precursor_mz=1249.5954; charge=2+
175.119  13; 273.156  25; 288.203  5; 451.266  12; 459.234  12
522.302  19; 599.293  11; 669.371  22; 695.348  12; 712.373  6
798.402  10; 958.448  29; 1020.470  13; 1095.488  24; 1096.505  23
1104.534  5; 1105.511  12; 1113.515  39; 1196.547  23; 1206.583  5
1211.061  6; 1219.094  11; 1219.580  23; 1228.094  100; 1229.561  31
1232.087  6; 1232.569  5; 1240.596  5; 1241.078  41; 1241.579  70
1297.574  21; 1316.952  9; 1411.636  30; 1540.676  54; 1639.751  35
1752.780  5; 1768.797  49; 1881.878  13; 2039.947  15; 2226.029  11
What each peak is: 1241.579 (precursor-NH3²⁺ M+1), 1540.676 (y12), 1768.797 (y14), 1241.078 (precursor-NH3²⁺), 1113.515 (y18²⁺), 1639.751 (y13), 1411.636 (y11), 958.448 (y7), 273.156 (b2), 1196.547 (y9), 669.371 (y5), 522.302 (y4), 2039.947 (y17), 175.119 (y1), 1020.470 (y17²⁺), 1881.878 (y15), 459.234 (b3), 451.266 (y3), 2226.029 (y18), 599.293 (b5-H2O), 712.373 (b6-H2O), 1240.596 (precursor-H2O²⁺), 288.203 (y2)
Match: (carb)-TKWGTIEVENTTHC(cam)EFAYLR - almost certain, 99%
Elemental formula: C110H164N30O35S | Theoretical neutral mass: 2497.1696 Da | Precursor mass error: +2.7 ppm | Intensity explained: 64% | Order not shown by the fragments: T1-K2, G4-T5, N10-T11, T12-H13, C14-E15

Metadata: Derived from Homo sapiens. Sample conditions: strain: LoVo. Proteolysis was carried out with trypsin. Ion dissociation was performed by HCD.